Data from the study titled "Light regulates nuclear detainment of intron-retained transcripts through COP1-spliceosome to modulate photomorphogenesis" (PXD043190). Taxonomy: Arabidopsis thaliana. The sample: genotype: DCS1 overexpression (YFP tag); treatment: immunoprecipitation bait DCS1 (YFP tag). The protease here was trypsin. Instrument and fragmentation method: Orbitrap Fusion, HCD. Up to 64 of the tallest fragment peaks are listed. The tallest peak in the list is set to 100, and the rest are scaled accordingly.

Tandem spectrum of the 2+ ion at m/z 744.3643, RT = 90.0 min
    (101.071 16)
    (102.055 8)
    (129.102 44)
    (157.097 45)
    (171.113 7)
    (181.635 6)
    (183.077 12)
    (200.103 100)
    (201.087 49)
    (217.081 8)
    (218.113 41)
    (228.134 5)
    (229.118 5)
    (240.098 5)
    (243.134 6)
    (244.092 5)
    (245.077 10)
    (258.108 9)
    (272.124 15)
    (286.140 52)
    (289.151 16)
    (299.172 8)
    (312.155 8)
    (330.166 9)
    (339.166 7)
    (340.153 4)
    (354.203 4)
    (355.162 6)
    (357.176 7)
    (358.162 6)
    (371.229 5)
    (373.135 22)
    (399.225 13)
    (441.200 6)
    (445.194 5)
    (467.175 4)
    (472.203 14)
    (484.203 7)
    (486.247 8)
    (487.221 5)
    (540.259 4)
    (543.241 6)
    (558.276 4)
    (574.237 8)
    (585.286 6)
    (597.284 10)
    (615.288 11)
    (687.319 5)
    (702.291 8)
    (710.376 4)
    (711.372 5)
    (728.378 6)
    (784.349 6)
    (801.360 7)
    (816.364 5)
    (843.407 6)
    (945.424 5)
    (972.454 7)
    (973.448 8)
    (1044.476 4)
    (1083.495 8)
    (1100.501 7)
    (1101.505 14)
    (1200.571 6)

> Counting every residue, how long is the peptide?
It has 14 residues.

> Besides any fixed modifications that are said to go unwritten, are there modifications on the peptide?
Negative.

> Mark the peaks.
218.11 y2
289.15 y3
157.10 b2
286.14 b3
399.23 b4
486.25 b5
615.29 b6
728.38 b7
843.41 b8
972.45 b9
1100.50 b10
200.10 y2-18
201.09 y2-17
272.12 y3-17
597.28 b6-18
710.38 b7-18
1083.50 b10-17
129.10 a2
371.23 a4
171.11 int(VA)
217.08 int(SE)
228.13 int(QV)
229.12 int(VE)
240.10 int(EQ-18)
243.13 int(EL)
245.08 int(DE)
258.11 int(EQ)
299.17 int(QVA)
312.16 int(ELS-18)
330.17 int(ELS)
339.17 int(EQV-18)
357.18 int(EQV)
358.16 int(ELD)
373.14 int(DEQ)
445.19 int(SELD)
472.20 int(DEQV)
101.07 Imm-Q
102.06 Imm-E

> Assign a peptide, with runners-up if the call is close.
GVELSELDEQVAQA, 0.99

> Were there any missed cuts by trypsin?
Zero.

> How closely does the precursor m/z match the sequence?
From the calculated m/z, 744.3648, an error of -0.7 ppm follows.